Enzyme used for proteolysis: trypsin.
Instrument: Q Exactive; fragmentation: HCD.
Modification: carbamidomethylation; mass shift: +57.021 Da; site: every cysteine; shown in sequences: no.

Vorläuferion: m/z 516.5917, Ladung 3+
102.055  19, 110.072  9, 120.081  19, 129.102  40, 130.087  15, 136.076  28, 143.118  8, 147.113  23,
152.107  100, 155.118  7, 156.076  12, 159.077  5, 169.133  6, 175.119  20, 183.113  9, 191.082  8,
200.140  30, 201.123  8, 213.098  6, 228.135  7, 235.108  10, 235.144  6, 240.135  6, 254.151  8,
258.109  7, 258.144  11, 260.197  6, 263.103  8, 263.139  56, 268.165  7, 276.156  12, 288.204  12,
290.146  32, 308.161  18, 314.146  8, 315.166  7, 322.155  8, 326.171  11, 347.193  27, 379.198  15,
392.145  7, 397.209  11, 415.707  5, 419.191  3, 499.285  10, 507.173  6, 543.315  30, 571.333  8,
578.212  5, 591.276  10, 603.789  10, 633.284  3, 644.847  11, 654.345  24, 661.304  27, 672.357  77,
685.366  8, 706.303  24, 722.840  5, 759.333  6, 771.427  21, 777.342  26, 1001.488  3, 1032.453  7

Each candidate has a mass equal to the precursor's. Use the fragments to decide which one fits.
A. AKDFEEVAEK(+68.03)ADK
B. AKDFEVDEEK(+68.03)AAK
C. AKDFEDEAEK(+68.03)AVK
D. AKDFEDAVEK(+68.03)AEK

Option D: AKDFEDAVEK(+68.03)AEK. b and y ion matches: 4 for A, 4 for B, 5 for C and 11 for D.

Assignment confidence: 99%
What each peak is:
imm E 102.055
imm F 120.081
y1-H2O 129.102
y1-NH3 130.087
y1 147.113
b2-NH3 183.113
b2 200.140
y2-H2O 258.144
y2 276.156
b3 315.166
y3 347.193
int. EK(+68.03)A-H2O 379.198
int. DFE 392.145
int. EK(+68.03)A 397.209
int. DFED 507.173
y4 543.315
b5 591.276
y5-H2O 654.345
y5 672.357
b6 706.303
b7-H2O 759.333
y6 771.427
b7 777.342